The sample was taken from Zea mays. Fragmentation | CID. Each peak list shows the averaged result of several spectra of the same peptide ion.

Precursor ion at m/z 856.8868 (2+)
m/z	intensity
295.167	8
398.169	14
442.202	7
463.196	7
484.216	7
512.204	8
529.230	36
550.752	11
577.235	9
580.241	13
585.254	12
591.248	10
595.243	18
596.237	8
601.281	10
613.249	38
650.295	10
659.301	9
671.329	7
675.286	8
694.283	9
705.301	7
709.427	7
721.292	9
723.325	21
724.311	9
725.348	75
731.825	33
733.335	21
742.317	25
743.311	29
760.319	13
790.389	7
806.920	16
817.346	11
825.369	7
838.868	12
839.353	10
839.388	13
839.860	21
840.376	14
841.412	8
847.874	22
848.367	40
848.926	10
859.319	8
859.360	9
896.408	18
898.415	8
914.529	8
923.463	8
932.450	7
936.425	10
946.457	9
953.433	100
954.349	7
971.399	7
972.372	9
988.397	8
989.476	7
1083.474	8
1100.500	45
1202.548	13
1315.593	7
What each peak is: 442.202 [y5], 529.230 [y6], 725.348 [y8], 839.388 [y9], 896.408 [y10], 953.433 [y11], 1100.500 [y12], 550.752 [y12²⁺], 601.281 [y13²⁺], 1315.593 [y14], 731.825 [y15²⁺], 398.169 [b3], 512.204 [b4], 613.249 [b5], 760.319 [b6], 817.346 [b7], 988.397 [b9], 936.425 [y11-NH3], 1083.474 [y12-NH3], 723.325 [y15-NH3²⁺], 595.243 [b5-H2O], 596.237 [b5-NH3], 742.317 [b6-H2O], 743.311 [b6-NH3], 971.399 [b9-NH3], 484.216 [a4], 585.254 [a5], 847.874 [precursor-H2O²⁺], 848.367 [precursor-NH3²⁺]
Likeliest peptide: SYFNTFGGNPVSTAGGH
Conf.: firm
PTMs: none
Formula: C76H105N21O25
Bonds covered: 10 of 16
Order not fixed by the main ion series: S1-Y2, P10-V11, T13-H17